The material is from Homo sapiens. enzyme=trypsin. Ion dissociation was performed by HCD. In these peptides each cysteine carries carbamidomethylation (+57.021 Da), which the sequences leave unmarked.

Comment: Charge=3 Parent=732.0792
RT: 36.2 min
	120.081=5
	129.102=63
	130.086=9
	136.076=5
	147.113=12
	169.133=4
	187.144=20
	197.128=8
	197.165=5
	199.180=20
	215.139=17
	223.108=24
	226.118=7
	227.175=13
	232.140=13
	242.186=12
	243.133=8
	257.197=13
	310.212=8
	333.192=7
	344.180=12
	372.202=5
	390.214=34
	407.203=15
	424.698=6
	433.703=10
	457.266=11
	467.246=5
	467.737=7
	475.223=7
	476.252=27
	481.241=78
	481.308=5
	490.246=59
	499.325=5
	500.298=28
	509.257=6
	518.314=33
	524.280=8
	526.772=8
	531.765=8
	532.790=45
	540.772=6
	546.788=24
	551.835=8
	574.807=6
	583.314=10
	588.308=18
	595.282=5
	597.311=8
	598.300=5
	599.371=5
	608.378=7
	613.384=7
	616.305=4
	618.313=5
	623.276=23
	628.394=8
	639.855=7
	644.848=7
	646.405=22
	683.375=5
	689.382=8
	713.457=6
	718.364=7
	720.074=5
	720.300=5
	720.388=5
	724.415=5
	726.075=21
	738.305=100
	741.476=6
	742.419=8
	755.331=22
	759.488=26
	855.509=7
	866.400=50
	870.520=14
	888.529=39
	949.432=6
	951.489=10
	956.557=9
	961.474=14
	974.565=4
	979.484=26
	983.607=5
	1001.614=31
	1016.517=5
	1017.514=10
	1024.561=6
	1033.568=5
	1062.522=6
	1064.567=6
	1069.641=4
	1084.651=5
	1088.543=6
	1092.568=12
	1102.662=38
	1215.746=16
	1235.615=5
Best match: SYRSEDKILTIEIKKGWK
Confidence in the match: 99%
Lower-ranked matches: none found
Modifications: none
Formula: C100H164N26O29
Theoretical neutral mass: 2193.2158 Da
Precursor error: +0.0 ppm
Explained intensity: 72%
Backbone bonds with an ion: 13 of 17
Taxon: Homo sapiens
Neutral mass: 2193.216 Da
Order not fixed by the main ion series: S1-R3, S4-E5
Annotated peaks:
y1: 147.113
y2: 333.192
y3: 390.214
y5: 646.405
y6: 759.488
y7: 888.529
y8: 1001.614
y9: 1102.662
y9++: 551.835
y10: 1215.746
y10++: 608.378
b3: 407.203
b5: 623.276
b6: 738.305
b7: 866.400
b7++: 433.703
b8: 979.484
b8++: 490.246
b9: 1092.568
b9++: 546.788
b10++: 597.311
b17++: 1024.561
y1-H2O: 129.102
y1-NH3: 130.086
y3-H2O: 372.202
y4-H2O: 500.298
y7-H2O: 870.520
y8-H2O: 983.607
y9-H2O: 1084.651
y10-H2O++: 599.371
b6-H2O: 720.300
b7-H2O++: 424.698
b8-H2O: 961.474
b8-H2O++: 481.241
b10-H2O++: 588.308
b11-H2O++: 644.848
a2: 223.108
a5: 595.282
a8: 951.489
a9: 1064.567
precursor-H2O+++: 726.075
internal-LT-CO: 187.144
internal-LT-H2O: 197.128
internal-IL-CO: 199.180
internal-LT: 215.139
internal-IL: 227.175
internal-KI: 242.186
internal-IE: 243.133
internal-KK: 257.197
internal-TIE: 344.180
internal-LTIE: 457.266
internal-EIKK: 499.325
Y immonium: 136.076